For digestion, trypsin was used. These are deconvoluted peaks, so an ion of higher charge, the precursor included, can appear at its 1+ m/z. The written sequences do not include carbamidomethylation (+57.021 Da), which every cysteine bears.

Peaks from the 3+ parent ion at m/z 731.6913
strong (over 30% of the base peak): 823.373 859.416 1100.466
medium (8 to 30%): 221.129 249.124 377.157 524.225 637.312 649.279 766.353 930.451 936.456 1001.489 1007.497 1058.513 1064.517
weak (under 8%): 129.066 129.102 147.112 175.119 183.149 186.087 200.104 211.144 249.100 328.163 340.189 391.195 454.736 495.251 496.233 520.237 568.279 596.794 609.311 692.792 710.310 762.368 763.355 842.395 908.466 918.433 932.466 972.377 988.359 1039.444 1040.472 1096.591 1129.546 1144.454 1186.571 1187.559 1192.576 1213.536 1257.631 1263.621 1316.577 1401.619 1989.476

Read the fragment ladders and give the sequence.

The precursor sits at m/z 731.6913 with charge 3+, so the neutral mass is 2192.052 Da.

Series: y; read from: C-terminus; start: water plus a proton (19.018):
y1 175.119: +156.101 = R
y3 391.195: +216.076 = a gap, perhaps D + T, or E + S
y4 520.237: +129.042 = E
y5 649.279: +129.042 = E
y6 762.368: +113.089 = L/I
y7 859.416: +97.048 = P
y8 930.451: +71.035 = A
y9 1001.489: +71.038 = A
y10 1058.513: +57.024 = G
y11 1129.546: +71.033 = A
y12 1186.571: +57.025 = G
The whole peptide (MH+) lies 1006.49 above the last y ion, matching residues left unassigned

b series, read from the N-terminus, beginning at a proton (1.007):
b2 249.100: +248.093 = a gap, perhaps M(+15.99) + T
b3 377.157: +128.057 = Q
b4 524.225: +147.068 = F
b5 637.312: +113.087 = L/I
b6 766.353: +129.041 = E
b7 823.373: +57.020 = G
b8 936.456: +113.083 = L/I
b9 1007.497: +71.041 = A
b10 1064.517: +57.020 = G
b? 1192.576: +128.059 = a gap, perhaps Q, or A + G
b? 1263.621: +71.045 = A

Together the steps give (248.093 Da)QFLEGLAGAGAAPLEE(216.076 Da)R, with each open stretch written as its mass. Read L as L or I.

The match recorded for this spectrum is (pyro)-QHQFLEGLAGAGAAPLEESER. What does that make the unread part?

(pyro)-QH accounts for the 248.093 gap (calc. 248.091).
SE accounts for the 216.076 gap (calc. 216.075).
The peptide's calculated mass is 2192.050 Da.

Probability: 99%
Marked peaks: y1 (175.12), y3 (391.20), y4 (520.24), y5 (649.28), y6 (762.37), y7 (859.42), y8 (930.45), y9 (1001.49), y10 (1058.51), y11 (1129.55), y12 (1186.57), b2 (249.10), b3 (377.16), b4 (524.23), b5 (637.31), b6 (766.35), b7 (823.37), b8 (936.46), b9 (1007.50), b10 (1064.52), b11^2 (568.28), b12 (1192.58), b12^2 (596.79), b13 (1263.62), y7-NH3 (842.40), b9-H2O^2 (495.25), a4 (496.23), a5 (609.31), a8 (908.47), internal-AG (129.07), internal-PL-CO (183.15), internal-GAG (186.09), internal-AGA (200.10), internal-PL (211.14), internal-PLE (340.19)